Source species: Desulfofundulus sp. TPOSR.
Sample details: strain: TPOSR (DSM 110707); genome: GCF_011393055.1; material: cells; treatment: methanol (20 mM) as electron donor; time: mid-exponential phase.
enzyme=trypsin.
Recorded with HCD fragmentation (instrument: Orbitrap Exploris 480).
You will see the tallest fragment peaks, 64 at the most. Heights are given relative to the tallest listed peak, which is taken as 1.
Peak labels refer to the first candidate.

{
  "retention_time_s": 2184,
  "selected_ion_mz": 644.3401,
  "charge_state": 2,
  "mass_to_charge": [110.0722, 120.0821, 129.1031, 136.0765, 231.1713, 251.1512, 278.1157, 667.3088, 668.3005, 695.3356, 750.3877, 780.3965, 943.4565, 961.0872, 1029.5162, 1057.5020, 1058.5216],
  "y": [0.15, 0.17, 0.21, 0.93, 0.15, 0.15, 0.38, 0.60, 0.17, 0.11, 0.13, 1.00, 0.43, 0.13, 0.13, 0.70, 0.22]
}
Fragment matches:
231.1713,y2
251.1512,b2
667.3088,b6
780.3965,b7
943.4565,b8
1057.5020,b9
278.1157,int YN
110.0722,imm(H)
136.0765,imm(Y)
Likeliest peptide: HLSAEEIYNLV
Estimated probability: 0.90
Molecular formula: C58H90N14O19
Precursor error: +11.6 ppm
Explained intensity: 78%
Cleavages seen: 5 of 10
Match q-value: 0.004
Peptide ends: one end was not made by the enzyme
Residues whose order the peaks leave open: H1-L2, S3-E6, L10-V11